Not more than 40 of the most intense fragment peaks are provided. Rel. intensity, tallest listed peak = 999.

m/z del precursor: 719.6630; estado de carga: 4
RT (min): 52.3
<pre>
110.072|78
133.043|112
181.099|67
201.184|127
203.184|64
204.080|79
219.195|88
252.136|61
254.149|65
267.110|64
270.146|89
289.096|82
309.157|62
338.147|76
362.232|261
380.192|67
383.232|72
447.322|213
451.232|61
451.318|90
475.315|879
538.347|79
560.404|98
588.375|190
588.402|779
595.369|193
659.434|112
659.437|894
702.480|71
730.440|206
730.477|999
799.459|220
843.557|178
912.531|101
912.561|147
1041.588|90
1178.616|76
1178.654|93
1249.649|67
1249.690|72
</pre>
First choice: [iTRAQ8plex]-GLIAAIC[Carbamidomethyl]AGPTALLAHEIGFGSK[iTRAQ8plex], probability 99%
Molecular formula: C116[13C]14H215N33[15N]2O35S; Theoretical neutral mass: 2874.6251 Da; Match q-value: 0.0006; Protein match: DJ-1/PfpI domain-containing protein (PARK7, A0ABI7ZWL6); Location: 80-102; Taxon: Felis catus; Neutral mass: 2874.623 Da
Annotation:
451.318  y(1)
538.347  y(2)
595.369  y(3)
799.459  y(5)
912.531  y(6)
1041.588  y(7)
1178.654  y(8)
1249.690  y(9)
362.232  b(1)
475.315  b(2)
588.402  b(3)
659.437  b(4)
730.477  b(5)
843.557  b(6)
447.322  a(2)
560.404  a(3)
702.480  a(5)
252.136  PTA-18 internal
267.110  HE internal
270.146  PTA internal
289.096  C[Carbamidomethyl]AG internal
338.147  AHE internal
380.192  HEI internal
451.232  LAHE internal
110.072  immonium H
133.043  immonium C(cam)

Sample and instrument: organism=Felis catus. The sample: time: 7 days post-infection. Proteins were subjected to digestion with trypsin. The mass spectrometer was TripleTOF 5600.